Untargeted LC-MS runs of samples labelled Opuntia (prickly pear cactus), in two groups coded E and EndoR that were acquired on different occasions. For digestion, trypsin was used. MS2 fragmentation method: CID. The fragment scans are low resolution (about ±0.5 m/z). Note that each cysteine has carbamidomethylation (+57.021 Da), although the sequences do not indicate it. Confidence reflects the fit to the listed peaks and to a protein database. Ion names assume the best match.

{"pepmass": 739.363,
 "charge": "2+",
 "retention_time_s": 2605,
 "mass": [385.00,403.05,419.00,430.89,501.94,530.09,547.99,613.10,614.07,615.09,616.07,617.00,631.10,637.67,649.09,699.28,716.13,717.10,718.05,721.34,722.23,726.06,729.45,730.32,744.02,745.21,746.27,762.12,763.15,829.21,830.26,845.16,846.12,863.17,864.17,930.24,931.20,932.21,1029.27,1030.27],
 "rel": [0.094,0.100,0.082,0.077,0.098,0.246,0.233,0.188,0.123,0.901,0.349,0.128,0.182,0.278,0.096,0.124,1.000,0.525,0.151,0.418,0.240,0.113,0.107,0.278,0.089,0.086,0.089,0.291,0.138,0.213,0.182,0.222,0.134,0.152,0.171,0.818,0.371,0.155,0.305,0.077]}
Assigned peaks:
615.09,y5
716.13,y6
829.21,y7
930.24,y8
1029.27,y9
547.99,b5
649.09,b6
762.12,b7
863.17,b8
430.89,b4-H2O
530.09,b5-H2O
631.10,b6-H2O
845.16,b8-H2O
730.32,prec-H2O^2
616.07,y5 13C
717.10,y6 13C
763.15,b7 13C
846.12,b8-H2O 13C
931.20,y8 13C
1030.27,y9 13C
Likeliest peptide: EDGFVTLTPNQEK - 99%
PTMs: none; Monoisotopic mass: 1476.7096 Da; Explained intensity: 69%; Order not fixed by the main ion series: E1-F4, P9-K13